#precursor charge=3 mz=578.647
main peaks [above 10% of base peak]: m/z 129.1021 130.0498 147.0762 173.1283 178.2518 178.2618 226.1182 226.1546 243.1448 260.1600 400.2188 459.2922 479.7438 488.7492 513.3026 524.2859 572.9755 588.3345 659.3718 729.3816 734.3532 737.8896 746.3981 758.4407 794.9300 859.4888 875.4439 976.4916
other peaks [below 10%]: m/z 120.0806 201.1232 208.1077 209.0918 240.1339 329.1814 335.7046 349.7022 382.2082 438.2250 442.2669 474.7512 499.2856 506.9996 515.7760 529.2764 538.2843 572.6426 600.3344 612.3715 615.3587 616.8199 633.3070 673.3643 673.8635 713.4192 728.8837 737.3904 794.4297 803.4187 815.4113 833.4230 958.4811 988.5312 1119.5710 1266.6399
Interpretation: KNPKFMETVAEKALQ 99%
Modifications: none; Molecular formula: C77H128N20O23S; Explained intensity: 70%; Bond coverage: 12 of 14; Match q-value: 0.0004; Neutral mass: 1732.919 Da; Order taken from the database: P3-K4, K12-A13
Matched peaks: [(120.08, "immonium F"), (130.05, "y1-NH3"), (147.08, "y1"), (173.13, "internal TV-CO"), (201.12, "internal TV"), (226.12, "b2-NH3"), (226.15, "internal PK"), (243.14, "b2"), (260.16, "y2"), (329.18, "internal AEK"), (400.22, "internal AEKA"), (438.23, "b7 2+"), (442.27, "y4-NH3"), (459.29, "y4"), (479.74, "b8-H2O 2+"), (488.75, "b8 2+"), (529.28, "b9-H2O 2+"), (538.28, "b9 2+"), (572.64, "prec-H2O 3+"), (572.98, "prec-NH3 3+"), (588.33, "y5"), (615.36, "b5"), (633.31, "internal PKFME"), (659.37, "y6"), (728.88, "b13-H2O 2+"), (729.38, "b6-NH3"), (734.35, "internal PKFMET"), (737.39, "y13-H2O 2+"), (737.89, "b13 2+"), (746.40, "b6"), (758.44, "y7"), (794.43, "b14 2+"), (794.93, "b14 2+ M+1"), (803.42, "y14 2+"), (859.49, "y8"), (875.44, "b7"), (958.48, "b8-H2O"), (976.49, "b8"), (988.53, "y9"), (1119.57, "y10"), (1266.64, "y11")]

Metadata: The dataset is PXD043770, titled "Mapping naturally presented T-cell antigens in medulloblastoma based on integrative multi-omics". This one is from Homo sapiens. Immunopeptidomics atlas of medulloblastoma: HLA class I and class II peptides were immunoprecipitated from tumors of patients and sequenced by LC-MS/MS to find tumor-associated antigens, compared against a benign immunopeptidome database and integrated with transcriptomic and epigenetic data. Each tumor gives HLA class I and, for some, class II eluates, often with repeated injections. Recorded for this sample: material: brain tumor tissue; clinical group: medulloblastoma; extract: HLA class II immunoprecipitation (Tü39 and L243). Take into account that no protease digestion was applied to these peptides. Fragment spectra were generated by HCD and measured on Orbitrap Fusion Lumos.